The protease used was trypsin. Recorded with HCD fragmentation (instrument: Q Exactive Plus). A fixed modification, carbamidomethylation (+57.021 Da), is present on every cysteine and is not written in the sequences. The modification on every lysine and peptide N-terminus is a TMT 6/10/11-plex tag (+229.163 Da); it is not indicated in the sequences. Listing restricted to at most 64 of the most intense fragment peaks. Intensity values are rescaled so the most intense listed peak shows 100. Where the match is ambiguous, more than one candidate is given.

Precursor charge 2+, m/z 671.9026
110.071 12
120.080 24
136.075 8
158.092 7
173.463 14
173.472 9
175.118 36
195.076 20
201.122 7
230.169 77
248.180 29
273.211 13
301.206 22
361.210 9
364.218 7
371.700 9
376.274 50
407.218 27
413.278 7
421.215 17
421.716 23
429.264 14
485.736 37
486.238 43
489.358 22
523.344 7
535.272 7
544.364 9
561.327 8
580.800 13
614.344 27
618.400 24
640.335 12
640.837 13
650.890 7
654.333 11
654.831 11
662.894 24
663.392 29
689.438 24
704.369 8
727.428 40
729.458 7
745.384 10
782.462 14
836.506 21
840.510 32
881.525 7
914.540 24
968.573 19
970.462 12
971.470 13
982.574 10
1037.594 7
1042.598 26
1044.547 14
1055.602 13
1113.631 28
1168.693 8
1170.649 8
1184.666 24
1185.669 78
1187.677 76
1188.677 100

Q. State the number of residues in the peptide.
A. A total of 10 residues.

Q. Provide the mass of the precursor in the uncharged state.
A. The m/z less the proton mass (1.00728), all multiplied by 2, is 1341.791 Da.

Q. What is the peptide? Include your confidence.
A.
- AQGQLLQSLR	very strong, 99%

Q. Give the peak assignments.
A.
mz,ion
175.12,y1 +R
729.46,y6
914.54,y8 +GQ
1042.60,y9 +Q
301.21,b1 +A
429.26,b2 +Q
614.34,b4 +GQ
727.43,b5 +L
840.51,b6 +L
968.57,b7 +Q
1055.60,b8 +S
1168.69,b9 +L
158.09,y1-NH3
1037.59,b8-H2O
273.21,a1
662.89,parent-H2O++
663.39,parent-NH3++
230.17,whole tag
Looks chimeric with: MTVGTTFK (2+, m/z 671.89): y1 376.27, y2 523.34, b3 561.33, y5 782.46, y6 881.53, y7 982.57